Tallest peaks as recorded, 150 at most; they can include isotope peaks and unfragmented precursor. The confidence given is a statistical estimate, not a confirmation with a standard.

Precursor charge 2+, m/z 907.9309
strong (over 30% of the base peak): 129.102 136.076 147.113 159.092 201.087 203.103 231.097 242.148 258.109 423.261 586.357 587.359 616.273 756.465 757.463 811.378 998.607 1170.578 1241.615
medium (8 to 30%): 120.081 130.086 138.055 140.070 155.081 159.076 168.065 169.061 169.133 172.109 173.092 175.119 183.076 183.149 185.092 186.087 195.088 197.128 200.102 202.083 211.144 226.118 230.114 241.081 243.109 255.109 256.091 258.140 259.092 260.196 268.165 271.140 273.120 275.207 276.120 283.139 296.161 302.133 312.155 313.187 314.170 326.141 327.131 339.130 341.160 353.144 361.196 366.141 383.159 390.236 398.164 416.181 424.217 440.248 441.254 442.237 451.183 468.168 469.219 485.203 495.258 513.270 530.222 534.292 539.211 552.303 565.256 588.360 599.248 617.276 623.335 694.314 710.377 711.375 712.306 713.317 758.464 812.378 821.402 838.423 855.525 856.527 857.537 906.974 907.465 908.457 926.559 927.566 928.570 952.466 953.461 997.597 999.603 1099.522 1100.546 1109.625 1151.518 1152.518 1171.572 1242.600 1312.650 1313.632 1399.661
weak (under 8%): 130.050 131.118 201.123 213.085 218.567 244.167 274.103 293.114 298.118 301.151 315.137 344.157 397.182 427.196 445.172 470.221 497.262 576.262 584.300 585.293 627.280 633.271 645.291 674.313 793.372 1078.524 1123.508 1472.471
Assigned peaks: 147.113 is y1 +K; 260.196 is y2 +L; 423.261 is y3 +Y; 552.303 is y4 +E; 623.335 is y5 +A; 710.377 is y6 +S; 838.423 is y7 +Q; 952.466 is y8 +N; 1099.522 is y9 +F; 1170.578 is y10 +A; 1241.615 is y11 +A; 1312.650 is y12 +A; 1399.661 is y13 +S; 231.097 is b2 +TE; 302.133 is b3 +A; 416.181 is b4 +N; 645.291 is b7 +SAA; 129.102 is y1-H2O; 130.086 is y1-NH3; 534.292 is y4-H2O; 821.402 is y7-NH3; 213.085 is b2-H2O; 398.164 is b4-H2O; 485.203 is b5-H2O; 627.280 is b7-H2O; 203.103 is a2; 230.114 is int. SAA; 255.109 is int. ANS-H2O; 273.120 is int. ANS; 301.151 is int. SAAA; 344.157 is int. ANSA; 451.183 is int. SAEY; 120.081 is imm F; 136.076 is imm Y; 711.375 is y6 isotope; 953.461 is y8 isotope; 1171.572 is y10 isotope
Candidate sequences:
1. TEANSAAAFNQSAEYLK (high, 99%)
Mods: none | Elemental formula: C78H119N21O29 | Error: -0.6 ppm | Intensity explained: 32% | Cleavages seen: 15 of 16 | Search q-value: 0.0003

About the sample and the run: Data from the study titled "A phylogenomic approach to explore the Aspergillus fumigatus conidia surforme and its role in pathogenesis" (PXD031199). Conditions of this sample: material: conidial surface peptides (trypsin shaving); medium: potato dextrose agar. The enzyme used for digestion was trypsin. What were the spectra measured on? Q Exactive HF.